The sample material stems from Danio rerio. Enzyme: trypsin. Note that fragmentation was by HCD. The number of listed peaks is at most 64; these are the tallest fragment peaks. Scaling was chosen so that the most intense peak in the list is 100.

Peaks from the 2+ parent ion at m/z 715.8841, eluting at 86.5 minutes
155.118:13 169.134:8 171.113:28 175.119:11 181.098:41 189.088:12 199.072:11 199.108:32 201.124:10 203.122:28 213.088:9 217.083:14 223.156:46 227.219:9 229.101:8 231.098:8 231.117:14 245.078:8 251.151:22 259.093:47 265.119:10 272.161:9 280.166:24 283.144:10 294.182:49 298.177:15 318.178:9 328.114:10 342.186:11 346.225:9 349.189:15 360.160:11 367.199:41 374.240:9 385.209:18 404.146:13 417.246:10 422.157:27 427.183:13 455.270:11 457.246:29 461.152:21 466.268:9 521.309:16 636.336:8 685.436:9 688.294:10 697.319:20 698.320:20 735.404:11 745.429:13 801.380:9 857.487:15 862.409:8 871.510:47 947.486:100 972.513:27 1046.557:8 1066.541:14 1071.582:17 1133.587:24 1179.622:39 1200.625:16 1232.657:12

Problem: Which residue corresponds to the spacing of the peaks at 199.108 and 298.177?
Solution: The peaks are 99.069 apart, matching valine (V) with residue mass 99.068.

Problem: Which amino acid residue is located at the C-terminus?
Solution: Residue: lysine (K).

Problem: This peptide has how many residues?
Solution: Residues: 13.

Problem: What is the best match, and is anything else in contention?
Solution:
1) PTVSVPDVDFNLK (almost certain, 99%)

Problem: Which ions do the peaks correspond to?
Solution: 171.113 = a2 | 181.098 = b2-H2O | 199.108 = b2 | 280.166 = b3-H2O | 298.177 = b3 | 367.199 = b4-H2O | 374.240 = y3 | 385.209 = b4 | 427.183 = PDVD internal | 466.268 = b5-H2O | 521.309 = y4 | 636.336 = y5 | 688.294 = PDVDFN internal | 735.404 = y6 | 947.486 = y8 | 1046.557 = y9 | 1133.587 = y10 | 1232.657 = y11